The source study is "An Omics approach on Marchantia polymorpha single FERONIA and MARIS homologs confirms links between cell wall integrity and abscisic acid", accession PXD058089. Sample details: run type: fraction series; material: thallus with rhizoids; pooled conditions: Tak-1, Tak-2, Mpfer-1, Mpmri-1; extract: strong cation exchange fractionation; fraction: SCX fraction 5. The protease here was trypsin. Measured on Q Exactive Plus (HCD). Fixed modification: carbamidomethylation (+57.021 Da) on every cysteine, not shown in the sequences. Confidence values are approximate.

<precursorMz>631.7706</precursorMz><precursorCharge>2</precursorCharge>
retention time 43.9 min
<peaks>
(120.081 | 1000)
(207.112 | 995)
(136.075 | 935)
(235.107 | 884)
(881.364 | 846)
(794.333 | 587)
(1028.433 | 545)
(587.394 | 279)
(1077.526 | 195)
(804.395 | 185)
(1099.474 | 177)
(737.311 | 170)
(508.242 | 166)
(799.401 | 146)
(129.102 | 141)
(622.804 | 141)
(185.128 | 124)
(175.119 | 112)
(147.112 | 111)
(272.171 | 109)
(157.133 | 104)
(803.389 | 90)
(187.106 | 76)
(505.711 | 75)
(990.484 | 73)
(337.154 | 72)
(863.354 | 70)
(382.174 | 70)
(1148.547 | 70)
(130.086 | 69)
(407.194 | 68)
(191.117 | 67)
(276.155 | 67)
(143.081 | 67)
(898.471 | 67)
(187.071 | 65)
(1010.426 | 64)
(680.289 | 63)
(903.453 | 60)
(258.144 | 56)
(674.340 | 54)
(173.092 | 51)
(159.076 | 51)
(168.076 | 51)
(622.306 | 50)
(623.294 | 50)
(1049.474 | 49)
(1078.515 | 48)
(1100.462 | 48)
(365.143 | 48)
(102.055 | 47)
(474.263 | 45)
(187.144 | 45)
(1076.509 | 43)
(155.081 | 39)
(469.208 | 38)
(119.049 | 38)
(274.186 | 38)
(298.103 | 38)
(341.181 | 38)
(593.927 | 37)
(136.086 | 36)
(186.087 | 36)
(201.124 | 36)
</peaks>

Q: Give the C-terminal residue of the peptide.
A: Lysine (K).

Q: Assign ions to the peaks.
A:
mz,ion
102.055,imm E
120.081,imm F
129.102,y(1)-H2O
130.086,y(1)-NH3
136.075,imm Y
147.112,y(1)
207.112,a(2)
235.107,b(2)
258.144,y(2)-H2O
276.155,y(2)
382.174,b(3)
407.194,y(3)
469.208,b(4)
505.711,y(10)-H2O^2
508.242,y(4)
680.289,y(6)
737.311,y(7)
794.333,y(8)
863.354,y(9)-H2O
881.364,y(9)
1010.426,y(10)-H2O
1028.433,y(10)
1099.474,y(11)

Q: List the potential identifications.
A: YAFSGGGDTMEK [very high, 99%]